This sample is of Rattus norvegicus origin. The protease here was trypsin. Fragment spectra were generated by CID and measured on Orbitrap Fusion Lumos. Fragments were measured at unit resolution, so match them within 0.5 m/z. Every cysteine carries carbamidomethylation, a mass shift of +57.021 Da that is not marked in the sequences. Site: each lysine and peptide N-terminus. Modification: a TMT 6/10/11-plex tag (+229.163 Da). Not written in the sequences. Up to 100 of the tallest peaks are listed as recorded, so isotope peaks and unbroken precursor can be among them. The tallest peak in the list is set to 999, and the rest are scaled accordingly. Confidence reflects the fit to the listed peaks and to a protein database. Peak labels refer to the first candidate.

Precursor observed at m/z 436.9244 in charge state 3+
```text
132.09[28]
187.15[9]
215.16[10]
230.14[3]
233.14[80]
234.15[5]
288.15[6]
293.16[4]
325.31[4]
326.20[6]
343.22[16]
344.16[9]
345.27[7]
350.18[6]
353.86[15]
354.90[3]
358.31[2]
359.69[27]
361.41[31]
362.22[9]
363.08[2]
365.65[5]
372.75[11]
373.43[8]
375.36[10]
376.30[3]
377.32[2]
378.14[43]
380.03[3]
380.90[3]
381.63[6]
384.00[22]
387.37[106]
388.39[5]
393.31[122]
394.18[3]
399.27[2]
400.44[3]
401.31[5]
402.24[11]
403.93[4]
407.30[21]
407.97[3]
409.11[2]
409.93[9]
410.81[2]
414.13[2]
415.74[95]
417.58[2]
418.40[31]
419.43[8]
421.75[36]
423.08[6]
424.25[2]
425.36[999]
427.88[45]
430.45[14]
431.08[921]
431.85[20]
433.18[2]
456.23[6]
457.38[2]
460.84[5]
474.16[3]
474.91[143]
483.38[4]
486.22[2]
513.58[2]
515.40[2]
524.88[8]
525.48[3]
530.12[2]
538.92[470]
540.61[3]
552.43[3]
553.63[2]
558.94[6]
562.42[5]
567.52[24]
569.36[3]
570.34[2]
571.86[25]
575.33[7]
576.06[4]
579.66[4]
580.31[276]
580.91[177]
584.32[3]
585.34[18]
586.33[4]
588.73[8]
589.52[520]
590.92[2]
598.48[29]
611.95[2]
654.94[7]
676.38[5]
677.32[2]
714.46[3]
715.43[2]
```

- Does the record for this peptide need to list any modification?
  No modifications to list.

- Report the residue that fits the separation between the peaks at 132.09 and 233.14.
  Subtraction gives 101.05, which matches the residue mass of threonine (T) (101.05).

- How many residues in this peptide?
  9 residues in total.

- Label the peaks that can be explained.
  132.09 -> y1 +L, 233.14 -> y2 +T, 418.40 -> b5^2, 474.91 -> b6^2 +L, 538.92 -> b7^2 +Q, 359.69 -> b7^3, 589.52 -> b8^2 +T, 393.31 -> b8^3, 580.31 -> b8-18^2, 387.37 -> b8-18^3

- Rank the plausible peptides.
  AFHHLLQTL
ID confidence: very strong

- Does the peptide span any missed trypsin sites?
  None were missed.

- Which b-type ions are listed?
  b5, b6, b7 and b8.